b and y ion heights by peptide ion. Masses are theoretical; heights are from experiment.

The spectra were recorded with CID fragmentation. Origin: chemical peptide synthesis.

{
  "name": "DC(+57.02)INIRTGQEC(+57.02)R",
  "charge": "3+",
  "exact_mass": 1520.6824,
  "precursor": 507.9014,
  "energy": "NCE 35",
  "data": [[175.119, 30, "y1"], [276.065, 220, "b2"], [335.150, 30, "y2"], [386.692, 30, "b6²⁺"], [389.149, 50, "b3"], [453.714, 270, "y7²⁺"], [464.192, 60, "y3"], [465.727, 30, "b8²⁺"], [529.756, 20, "b9²⁺"], [567.278, 1000, "y9²⁺"], [592.251, 20, "y4"], [594.277, 20, "b10²⁺"], [616.276, 40, "b5"], [623.820, 830, "y10²⁺"], [649.272, 20, "y5"], [750.320, 30, "y6"]]
}

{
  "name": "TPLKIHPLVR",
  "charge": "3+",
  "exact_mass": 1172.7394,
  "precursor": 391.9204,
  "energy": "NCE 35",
  "data": [[175.119, 43, "y1"], [199.108, 71, "b2"], [242.666, 1000, "y4²⁺"], [274.187, 143, "y2"], [277.189, 14, "b5²⁺"], [311.195, 57, "y5²⁺"], [312.192, 43, "b3"], [345.719, 186, "b6²⁺"], [367.737, 86, "y6²⁺"], [387.271, 43, "y3"], [431.785, 271, "y7²⁺"], [440.287, 29, "b4"], [450.787, 29, "b8²⁺"], [484.324, 557, "y4"], [488.327, 386, "y8²⁺"], [500.321, 14, "b9²⁺"], [536.853, 214, "y9²⁺"], [553.371, 14, "b5"], [621.383, 57, "y5"], [690.430, 186, "b6"], [734.467, 57, "y6"]]
}

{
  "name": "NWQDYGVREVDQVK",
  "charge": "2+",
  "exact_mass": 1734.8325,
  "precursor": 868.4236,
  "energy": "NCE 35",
  "data": [[301.130, 70, "b2"], [374.240, 240, "y3"], [429.188, 60, "b3"], [489.267, 110, "y4"], [510.238, 30, "b8²⁺"], [544.215, 140, "b4"], [574.760, 40, "b9²⁺"], [588.335, 90, "y5"], [596.820, 360, "y10²⁺"], [624.294, 40, "b10²⁺"], [654.333, 30, "y11²⁺"], [681.807, 100, "b11²⁺"], [707.278, 30, "b5"], [717.378, 70, "y6"], [718.362, 140, "y12²⁺"], [745.837, 140, "b12²⁺"], [764.300, 30, "b6"], [795.371, 110, "b13²⁺"], [811.402, 230, "y13²⁺"], [873.479, 60, "y7"], [972.547, 40, "y8"], [1019.469, 90, "b8"], [1029.569, 220, "y9"], [1148.512, 140, "b9"], [1192.632, 650, "y10"], [1247.580, 220, "b10"], [1307.659, 190, "y11"], [1362.607, 1000, "b11"], [1435.718, 80, "y12"], [1490.666, 180, "b12"], [1589.734, 200, "b13"]]
}

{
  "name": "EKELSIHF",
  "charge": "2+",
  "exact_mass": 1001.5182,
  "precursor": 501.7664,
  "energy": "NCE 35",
  "data": [[166.086, 220, "y1"], [250.639, 100, "b4²⁺"], [252.134, 20, "y4²⁺"], [258.145, 60, "b2"], [294.155, 10, "b5²⁺"], [303.145, 460, "y2"], [308.676, 10, "y5²⁺"], [350.697, 110, "b6²⁺"], [373.198, 30, "y6²⁺"], [387.187, 180, "b3"], [416.229, 130, "y3"], [419.227, 1000, "b7²⁺"], [437.245, 380, "y7²⁺"], [587.304, 20, "b5"], [616.345, 290, "y5"], [700.388, 60, "b6"], [745.388, 630, "y6"], [837.446, 210, "b7"], [873.483, 20, "y7"]]
}

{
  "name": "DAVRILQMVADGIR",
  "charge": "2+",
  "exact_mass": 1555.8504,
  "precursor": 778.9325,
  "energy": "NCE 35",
  "data": [[286.140, 20, "b3"], [345.224, 550, "y3"], [442.241, 30, "b4"], [460.251, 20, "y4"], [513.792, 20, "b9²⁺"], [531.289, 30, "y5"], [555.325, 10, "b5"], [630.357, 40, "y6"], [668.409, 30, "b6"], [685.900, 10, "y12²⁺"], [721.419, 1000, "y13²⁺"], [761.397, 110, "y7"], [796.468, 30, "b7"], [889.456, 50, "y8"], [927.508, 40, "b8"], [1002.540, 80, "y9"], [1026.576, 70, "b9"], [1097.614, 140, "b10"], [1115.624, 90, "y10"], [1212.641, 780, "b11"], [1269.662, 30, "b12"], [1382.746, 50, "b13"]]
}

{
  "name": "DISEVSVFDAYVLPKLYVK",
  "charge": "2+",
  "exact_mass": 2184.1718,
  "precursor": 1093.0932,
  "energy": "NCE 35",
  "data": [[316.150, 40, "b3"], [409.245, 100, "y3"], [445.193, 20, "b4"], [522.329, 110, "y4"], [544.261, 110, "b5"], [561.850, 50, "y9²⁺"], [597.368, 30, "y10²⁺"], [631.293, 90, "b6"], [650.424, 110, "y5"], [654.882, 20, "y11²⁺"], [728.416, 60, "y12²⁺"], [730.362, 120, "b7"], [747.476, 810, "y6"], [821.466, 70, "y14²⁺"], [832.432, 60, "b15²⁺"], [860.560, 820, "y7"], [871.000, 120, "y15²⁺"], [877.430, 260, "b8"], [888.975, 70, "b16²⁺"], [935.522, 50, "y16²⁺"], [959.629, 410, "y8"], [970.506, 80, "b17²⁺"], [979.038, 440, "y17²⁺"], [992.457, 320, "b9"], [1020.040, 150, "b18²⁺"], [1035.580, 220, "y18²⁺"], [1063.494, 250, "b10"], [1122.692, 410, "y9"], [1193.729, 450, "y10"], [1226.558, 110, "b11"], [1308.756, 380, "y11"], [1325.626, 210, "b12"], [1438.710, 180, "b13"], [1455.825, 1000, "y12"], [1535.763, 100, "b14"], [1554.893, 180, "y13"], [1641.925, 470, "y14"], [1663.858, 40, "b15"], [1740.994, 90, "y15"], [1776.942, 150, "b16"], [1870.036, 10, "y16"], [1940.005, 60, "b17"]]
}

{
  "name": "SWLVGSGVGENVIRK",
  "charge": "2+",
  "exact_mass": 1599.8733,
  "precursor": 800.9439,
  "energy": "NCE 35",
  "data": [[274.119, 300, "b2"], [303.214, 60, "y2"], [387.203, 280, "b3"], [416.298, 60, "y3"], [486.271, 60, "b4"], [515.366, 50, "y4"], [529.801, 20, "y10²⁺"], [543.293, 20, "b5"], [558.312, 130, "y11²⁺"], [607.846, 300, "y12²⁺"], [629.409, 160, "y5"], [630.325, 60, "b6"], [664.388, 400, "y13²⁺"], [687.346, 110, "b7"], [727.891, 30, "b14²⁺"], [757.428, 60, "y14²⁺"], [758.452, 110, "y6"], [786.414, 60, "b8"], [815.473, 450, "y7"], [843.436, 30, "b9"], [914.542, 110, "y8"], [971.563, 330, "y9"], [972.479, 130, "b10"], [1058.595, 230, "y10"], [1086.521, 30, "b11"], [1115.617, 1000, "y11"], [1185.590, 30, "b12"], [1214.685, 320, "y12"], [1298.674, 30, "b13"], [1327.769, 90, "y13"], [1454.775, 50, "b14"]]
}

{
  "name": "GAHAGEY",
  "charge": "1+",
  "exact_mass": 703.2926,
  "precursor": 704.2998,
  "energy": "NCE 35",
  "data": [[266.125, 180, "b3"], [337.162, 240, "b4"], [394.183, 150, "b5"], [439.182, 30, "y4"], [523.226, 1000, "b6"], [576.241, 480, "y5"], [647.278, 20, "y6"]]
}